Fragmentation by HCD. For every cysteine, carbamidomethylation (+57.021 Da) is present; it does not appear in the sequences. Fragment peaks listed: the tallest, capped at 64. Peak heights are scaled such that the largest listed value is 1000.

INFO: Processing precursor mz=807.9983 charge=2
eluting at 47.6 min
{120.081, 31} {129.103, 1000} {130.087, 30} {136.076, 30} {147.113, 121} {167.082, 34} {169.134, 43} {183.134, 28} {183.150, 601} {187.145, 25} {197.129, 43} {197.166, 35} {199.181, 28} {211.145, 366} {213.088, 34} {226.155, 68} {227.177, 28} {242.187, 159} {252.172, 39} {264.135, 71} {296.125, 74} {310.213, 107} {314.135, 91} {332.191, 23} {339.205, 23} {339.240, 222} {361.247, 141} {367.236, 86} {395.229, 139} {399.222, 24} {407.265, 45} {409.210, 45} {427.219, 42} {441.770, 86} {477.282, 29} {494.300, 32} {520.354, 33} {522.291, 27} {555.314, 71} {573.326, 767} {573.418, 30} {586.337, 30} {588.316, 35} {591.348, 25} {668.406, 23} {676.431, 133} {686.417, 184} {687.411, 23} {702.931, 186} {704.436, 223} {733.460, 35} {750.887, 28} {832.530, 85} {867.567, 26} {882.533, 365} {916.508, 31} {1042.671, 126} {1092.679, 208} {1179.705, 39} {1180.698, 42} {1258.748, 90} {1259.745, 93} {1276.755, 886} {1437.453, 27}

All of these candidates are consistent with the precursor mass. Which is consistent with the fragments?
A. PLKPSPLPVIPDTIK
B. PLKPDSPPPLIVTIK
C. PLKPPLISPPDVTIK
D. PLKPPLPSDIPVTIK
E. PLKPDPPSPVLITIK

Select A (PLKPSPLPVIPDTIK).

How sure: 0.99
Assignments: 147.113 (y1), 361.247 (y3), 573.326 (y5), 686.417 (y6), 882.533 (y8), 441.770 (y8(2+)), 1092.679 (y10), 1179.705 (y11), 1276.755 (y12), 702.931 (y13(2+)), 211.145 (b2), 339.240 (b3), 733.460 (b7), 367.236 (b7(2+)), 1042.671 (b10), 129.103 (y1-H2O), 130.087 (y1-NH3), 242.187 (y2-H2O), 555.314 (y5-H2O), 668.406 (y6-H2O), 1258.748 (y12-H2O), 183.150 (a2), 169.134 (int. PV-CO), 197.129 (int. PV), 213.088 (int. PD), 226.155 (int. KP), 296.125 (int. PDT-H2O), 310.213 (int. LPV), 314.135 (int. PDT), 395.229 (int. PSPL), 407.265 (int. PLPV), 427.219 (int. IPDT), 520.354 (int. PLPVI), 522.291 (int. PVIPD), 1259.745 (y12-H2O M+1)